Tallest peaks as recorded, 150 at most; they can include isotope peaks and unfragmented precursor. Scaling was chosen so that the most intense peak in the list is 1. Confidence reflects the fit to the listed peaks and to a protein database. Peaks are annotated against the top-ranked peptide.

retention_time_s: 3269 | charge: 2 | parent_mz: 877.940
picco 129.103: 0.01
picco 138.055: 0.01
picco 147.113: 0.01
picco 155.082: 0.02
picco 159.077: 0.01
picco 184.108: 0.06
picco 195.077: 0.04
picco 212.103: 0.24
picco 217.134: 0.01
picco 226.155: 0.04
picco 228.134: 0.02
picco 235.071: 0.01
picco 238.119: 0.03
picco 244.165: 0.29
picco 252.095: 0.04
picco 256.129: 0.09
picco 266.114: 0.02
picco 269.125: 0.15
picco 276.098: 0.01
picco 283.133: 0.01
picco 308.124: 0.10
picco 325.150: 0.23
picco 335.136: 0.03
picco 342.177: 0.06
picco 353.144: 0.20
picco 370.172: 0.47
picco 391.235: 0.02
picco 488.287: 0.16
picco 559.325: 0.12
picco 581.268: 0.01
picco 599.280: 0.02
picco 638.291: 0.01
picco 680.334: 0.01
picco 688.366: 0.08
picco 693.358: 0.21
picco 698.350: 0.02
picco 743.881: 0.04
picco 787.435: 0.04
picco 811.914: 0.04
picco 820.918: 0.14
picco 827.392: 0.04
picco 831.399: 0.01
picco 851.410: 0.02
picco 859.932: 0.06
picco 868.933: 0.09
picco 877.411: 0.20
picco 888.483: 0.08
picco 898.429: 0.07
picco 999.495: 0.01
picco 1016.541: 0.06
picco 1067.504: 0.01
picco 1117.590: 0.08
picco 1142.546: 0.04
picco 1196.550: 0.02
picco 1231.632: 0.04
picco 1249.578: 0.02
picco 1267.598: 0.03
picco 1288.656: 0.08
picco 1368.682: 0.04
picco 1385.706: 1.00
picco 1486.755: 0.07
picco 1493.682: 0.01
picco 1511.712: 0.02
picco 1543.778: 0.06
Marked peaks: none
Sequence: unidentified
Observed mass: 1753.865 Da

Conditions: The protease here was trypsin. The instrument was LTQ Orbitrap Elite.